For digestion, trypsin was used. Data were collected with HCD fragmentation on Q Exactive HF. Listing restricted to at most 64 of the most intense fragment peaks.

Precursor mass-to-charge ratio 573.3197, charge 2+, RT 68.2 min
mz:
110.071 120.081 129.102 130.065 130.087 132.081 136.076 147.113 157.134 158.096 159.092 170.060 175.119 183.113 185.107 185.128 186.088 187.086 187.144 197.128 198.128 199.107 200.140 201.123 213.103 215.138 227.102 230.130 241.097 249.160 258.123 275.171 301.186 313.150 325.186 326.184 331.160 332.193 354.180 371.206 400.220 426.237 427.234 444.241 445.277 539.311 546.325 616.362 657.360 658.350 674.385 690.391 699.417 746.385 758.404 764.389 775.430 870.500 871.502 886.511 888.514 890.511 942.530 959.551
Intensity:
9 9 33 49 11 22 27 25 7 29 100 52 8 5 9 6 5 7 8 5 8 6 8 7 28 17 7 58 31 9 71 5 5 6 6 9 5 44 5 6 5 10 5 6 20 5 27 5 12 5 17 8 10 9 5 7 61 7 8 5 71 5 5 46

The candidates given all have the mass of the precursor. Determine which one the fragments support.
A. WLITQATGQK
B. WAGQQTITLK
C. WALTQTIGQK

C, sequence WALTQTIGQK. b and y ion matches: 4 for A, 4 for B and 11 for C.

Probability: 99%
Ion assignments:
ion	m/z
y1-H2O	129.102
y1-NH3	130.087
y1	147.113
internal AL-CO	157.134
imm. W	159.092
internal AL	185.128
internal GQ	186.088
internal LT-CO	187.144
internal LT-H2O	197.128
internal LT	215.138
a2	230.130
b2	258.123
y2	275.171
internal TQT-H2O	313.150
internal TQT	331.160
y3	332.193
b3	371.206
internal QTIG	400.220
y4	445.277
y5	546.325
y6-NH3	657.360
y6	674.385
y7-NH3	758.404
y7	775.430
y8-H2O	870.500
y8	888.514
y9-NH3	942.530
y9	959.551